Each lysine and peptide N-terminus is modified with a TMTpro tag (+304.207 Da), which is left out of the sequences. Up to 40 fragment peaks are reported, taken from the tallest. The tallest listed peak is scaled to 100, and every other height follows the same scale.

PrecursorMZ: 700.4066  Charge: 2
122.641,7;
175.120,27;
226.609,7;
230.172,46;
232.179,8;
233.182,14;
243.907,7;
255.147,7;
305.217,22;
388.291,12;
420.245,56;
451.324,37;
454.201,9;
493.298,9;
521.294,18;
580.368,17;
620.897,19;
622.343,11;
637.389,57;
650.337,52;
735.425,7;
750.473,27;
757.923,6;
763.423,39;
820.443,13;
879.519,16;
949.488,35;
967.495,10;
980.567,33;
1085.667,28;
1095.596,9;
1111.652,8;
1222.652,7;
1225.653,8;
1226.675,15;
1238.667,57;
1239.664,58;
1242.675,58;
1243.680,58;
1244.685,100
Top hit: DTELGEK, 90%
Formula: C48[13C]14H104N10[15N]4O21
Calculated monoisotopic mass: 1398.7852 Da
Error: +9.6 ppm
Bond coverage: 6 of 6
Neutral mass: 1398.799 Da
Order not shown by the fragments: none
Annotated peaks:
637.389	y3
420.245	b1
650.337	b3
763.423	b4
451.324	y1
949.488	b6
980.567	y6
750.473	y4
305.217	whole tag
521.294	b2
580.368	y2
879.519	y5
820.443	b5
622.343	a3
493.298	a2
735.425	a4

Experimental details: Derived from Mus musculus. Conditions of this sample: run type: fraction series; material: cerebellum; fraction: 42. Proteins were proteolysed with trypsin. Mass spectrometer: Orbitrap Exploris 480. Fragmentation method: HCD.